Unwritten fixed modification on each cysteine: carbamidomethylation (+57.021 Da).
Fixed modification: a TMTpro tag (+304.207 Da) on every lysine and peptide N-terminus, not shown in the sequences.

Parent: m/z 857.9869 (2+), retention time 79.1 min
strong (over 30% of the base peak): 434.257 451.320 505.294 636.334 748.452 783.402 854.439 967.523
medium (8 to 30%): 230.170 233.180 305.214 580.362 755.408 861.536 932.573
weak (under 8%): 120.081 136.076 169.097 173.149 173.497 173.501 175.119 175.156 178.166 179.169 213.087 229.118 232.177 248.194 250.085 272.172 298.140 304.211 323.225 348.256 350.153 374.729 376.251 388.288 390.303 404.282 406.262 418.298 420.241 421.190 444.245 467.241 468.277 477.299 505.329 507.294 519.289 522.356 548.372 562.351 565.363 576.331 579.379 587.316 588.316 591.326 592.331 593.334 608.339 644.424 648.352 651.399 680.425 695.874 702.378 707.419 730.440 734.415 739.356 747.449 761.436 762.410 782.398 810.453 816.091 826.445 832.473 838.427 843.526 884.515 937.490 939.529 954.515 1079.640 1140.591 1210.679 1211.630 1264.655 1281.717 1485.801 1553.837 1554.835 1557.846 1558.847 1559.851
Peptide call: EAMFALPAEK (confidence 0.99)
Elemental formula: C66[13C]14H129N13[15N]4O21S
Theoretical neutral mass: 1713.9621 Da
Error: -1.6 ppm
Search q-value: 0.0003
Protein: Disheveled-associated activator of morphogenesis 1 (Daam1, A0A8I6GM04)
Location: 72-81
Explained peaks: 120.081 = immonium F | 169.097 = int. PA | 298.140 = int. PAE | 305.214 = intact tag | 350.153 = int. AMF | 406.262 = a1 | 421.190 = int. AMFA | 434.257 = b1 | 451.320 = y1 | 477.299 = a2 | 505.294 = b2 | 562.351 = y2-H2O | 580.362 = y2 | 608.339 = a3 | 636.334 = b3 | 651.399 = y3 | 730.440 = y4-H2O | 748.452 = y4 | 755.408 = a4 | 783.402 = b4 | 826.445 = a5 | 843.526 = y5-H2O | 854.439 = b5 | 861.536 = y5 | 932.573 = y6 | 939.529 = a6 | 967.523 = b6 | 1079.640 = y7 | 1210.679 = y8 | 1264.655 = b9 | 1281.717 = y9
Apparently also in the isolation window: DLDIAGFTQK, 2+, precursor 858.49. Ions: 579.379 = y2 | 648.352 = b3 | 680.425 = y3 | 761.436 = b4 | 832.473 = b5 | 884.515 = y5

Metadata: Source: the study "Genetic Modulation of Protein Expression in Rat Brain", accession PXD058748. The sample under study is from Rattus norvegicus. Digested with trypsin. Spectra were acquired by HCD fragmentation; the instrument was Orbitrap Fusion.